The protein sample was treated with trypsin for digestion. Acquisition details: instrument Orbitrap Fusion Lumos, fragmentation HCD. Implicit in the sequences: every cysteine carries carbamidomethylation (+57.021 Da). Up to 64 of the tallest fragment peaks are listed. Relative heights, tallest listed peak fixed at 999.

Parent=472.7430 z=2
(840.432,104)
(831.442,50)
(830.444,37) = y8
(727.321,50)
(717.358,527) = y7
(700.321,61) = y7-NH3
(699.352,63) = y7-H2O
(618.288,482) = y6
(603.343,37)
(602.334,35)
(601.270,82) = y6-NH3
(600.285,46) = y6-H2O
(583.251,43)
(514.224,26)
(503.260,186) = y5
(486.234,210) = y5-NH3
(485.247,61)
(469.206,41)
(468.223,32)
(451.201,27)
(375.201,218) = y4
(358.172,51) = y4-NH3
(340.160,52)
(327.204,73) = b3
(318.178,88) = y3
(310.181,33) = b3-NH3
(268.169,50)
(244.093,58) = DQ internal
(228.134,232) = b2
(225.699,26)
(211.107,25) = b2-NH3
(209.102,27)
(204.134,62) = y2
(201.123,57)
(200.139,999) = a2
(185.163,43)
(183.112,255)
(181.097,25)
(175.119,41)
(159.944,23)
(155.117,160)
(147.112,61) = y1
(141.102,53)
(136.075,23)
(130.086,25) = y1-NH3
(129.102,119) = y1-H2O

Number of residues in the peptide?
Length: 9 residues.

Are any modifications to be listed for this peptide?
No, none.

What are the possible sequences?
NLVDQGNGK
Estimated probability: 99%
Other contenders: none

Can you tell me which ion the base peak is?
m/z: 200.139 | Ion: a2 | Description: the first 2 residues (NL), charge 1+, minus CO

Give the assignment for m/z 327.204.
At m/z 327.204: b3, corresponding to the first 3 residues (NLV), charge 1+.